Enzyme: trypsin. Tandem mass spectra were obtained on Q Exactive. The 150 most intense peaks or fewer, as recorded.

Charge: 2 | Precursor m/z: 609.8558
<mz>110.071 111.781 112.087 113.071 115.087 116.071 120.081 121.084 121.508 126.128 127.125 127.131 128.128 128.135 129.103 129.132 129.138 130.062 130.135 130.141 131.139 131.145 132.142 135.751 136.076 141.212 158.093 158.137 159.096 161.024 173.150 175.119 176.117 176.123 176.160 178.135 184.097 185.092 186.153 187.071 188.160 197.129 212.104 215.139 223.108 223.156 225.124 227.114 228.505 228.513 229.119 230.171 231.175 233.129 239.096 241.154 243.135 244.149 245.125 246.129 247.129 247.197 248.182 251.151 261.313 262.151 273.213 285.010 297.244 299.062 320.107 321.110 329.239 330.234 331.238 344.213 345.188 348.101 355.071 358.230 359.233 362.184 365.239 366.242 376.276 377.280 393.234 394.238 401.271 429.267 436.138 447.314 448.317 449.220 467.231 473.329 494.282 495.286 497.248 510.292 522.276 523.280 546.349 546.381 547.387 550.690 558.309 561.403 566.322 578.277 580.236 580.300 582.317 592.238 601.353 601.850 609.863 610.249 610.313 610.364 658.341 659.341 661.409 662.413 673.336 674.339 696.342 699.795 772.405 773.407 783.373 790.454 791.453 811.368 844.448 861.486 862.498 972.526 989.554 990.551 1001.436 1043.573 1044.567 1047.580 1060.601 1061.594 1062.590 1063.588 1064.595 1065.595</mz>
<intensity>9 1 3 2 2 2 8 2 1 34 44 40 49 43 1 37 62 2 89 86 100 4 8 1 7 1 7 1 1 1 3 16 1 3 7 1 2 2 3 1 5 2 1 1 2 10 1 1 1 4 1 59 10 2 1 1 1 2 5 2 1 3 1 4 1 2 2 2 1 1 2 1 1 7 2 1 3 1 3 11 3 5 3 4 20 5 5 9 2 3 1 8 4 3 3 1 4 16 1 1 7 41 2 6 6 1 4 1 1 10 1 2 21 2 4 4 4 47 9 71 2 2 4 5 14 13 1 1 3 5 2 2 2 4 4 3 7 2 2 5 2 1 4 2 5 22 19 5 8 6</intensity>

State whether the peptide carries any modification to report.
Yes, report a TMT 6/10/11-plex tag on the N-terminus and a TMT 6/10/11-plex tag on K7.

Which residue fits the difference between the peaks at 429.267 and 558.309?
The difference is 129.042, which corresponds to glutamate (E), residue mass 129.043.

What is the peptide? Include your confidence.
* (tmt)-QAEDVAK(tmt) | high, 99%

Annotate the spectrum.
reporter at 131.139, reporter at 130.135, reporter at 130.141, reporter at 129.138, whole tag at 230.171, reporter at 128.128, reporter at 127.125, reporter at 128.135, reporter at 127.131, reporter at 129.132, reporter at 126.128, y1 at 376.276, b4 at 673.336, b1 at 358.230, whole tag isotope at 231.175, y2 at 447.314, reporter isotope at 132.142, a1 at 330.234, y3 at 546.381, y1 isotope at 377.280, reporter at 131.145, p++ at 609.863, y4 at 661.409, y2 isotope at 448.317, b3 at 558.309, b1 isotope at 359.233, y6 at 861.486, b2 at 429.267, b5 at 772.405, a1 isotope at 331.238, a2 at 401.271, y5 at 790.454

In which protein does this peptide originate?
Succinate--CoA ligase [ADP-forming] subunit beta, mitochondrial (LSC2, P53312), residues 105 to 111.